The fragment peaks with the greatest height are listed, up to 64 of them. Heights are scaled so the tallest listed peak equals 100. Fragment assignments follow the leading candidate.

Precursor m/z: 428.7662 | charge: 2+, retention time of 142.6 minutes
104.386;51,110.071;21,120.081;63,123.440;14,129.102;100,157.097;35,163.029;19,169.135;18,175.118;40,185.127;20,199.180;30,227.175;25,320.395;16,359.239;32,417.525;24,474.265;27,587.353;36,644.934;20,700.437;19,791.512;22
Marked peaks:
175.118 y1 +R
359.239 y3 +LA
474.265 y4 +D
587.353 y5 +L
700.437 y6 +L
157.097 b2 +GV
129.102 a2
185.127 internal LA
199.180 internal LL-CO
227.175 internal LL
Best match: GVLLDLAR
Conf.: 0.99
Other contenders: nothing close
Mods: none | Molecular formula: C38H69N11O11 | Precursor error: +0.1 ppm | Explained intensity: 58% | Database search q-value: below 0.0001 | Protein's organism: Bordetella bronchiseptica | Precursor neutral mass: 855.518 Da

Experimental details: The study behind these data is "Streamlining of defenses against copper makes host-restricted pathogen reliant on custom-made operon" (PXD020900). The sample is from Bordetella bronchiseptica. Proteins were subjected to digestion with trypsin. Data acquired on Q Exactive.